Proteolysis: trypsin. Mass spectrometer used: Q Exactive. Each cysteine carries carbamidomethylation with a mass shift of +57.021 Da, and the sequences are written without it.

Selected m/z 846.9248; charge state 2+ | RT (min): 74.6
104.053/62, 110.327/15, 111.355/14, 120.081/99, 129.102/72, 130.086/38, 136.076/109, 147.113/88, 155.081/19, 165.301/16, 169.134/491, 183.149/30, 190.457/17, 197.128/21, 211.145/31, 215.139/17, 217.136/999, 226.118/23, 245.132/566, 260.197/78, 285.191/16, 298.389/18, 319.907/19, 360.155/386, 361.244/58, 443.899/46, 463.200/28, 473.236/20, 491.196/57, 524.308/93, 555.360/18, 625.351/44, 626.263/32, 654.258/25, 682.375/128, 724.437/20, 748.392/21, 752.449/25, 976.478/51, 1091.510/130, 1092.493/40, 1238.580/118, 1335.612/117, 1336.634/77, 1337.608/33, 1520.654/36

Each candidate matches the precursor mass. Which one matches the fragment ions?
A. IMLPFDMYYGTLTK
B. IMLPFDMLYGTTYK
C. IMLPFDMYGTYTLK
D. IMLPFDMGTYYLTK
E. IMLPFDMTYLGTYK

Candidate C.

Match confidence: 99%
Peak assignments: y_1 at 147.11, y_2 at 260.20, y_3 at 361.24, y_4 at 524.31, y_5 at 625.35, y_6 at 682.38, y_8 at 976.48, y_9 at 1091.51, y_10 at 1238.58, b_2 at 245.13, y_1-H2O at 129.10, y_1-NH3 at 130.09, a_2 at 217.14, internal LP-CO at 183.15, internal TL-H2O at 197.13, internal LP at 211.15, internal TL at 215.14, internal PFD at 360.16, internal LPFD at 473.24, internal PFDM at 491.20, internal PFDMY at 654.26, imm(M) at 104.05, imm(F) at 120.08, imm(Y) at 136.08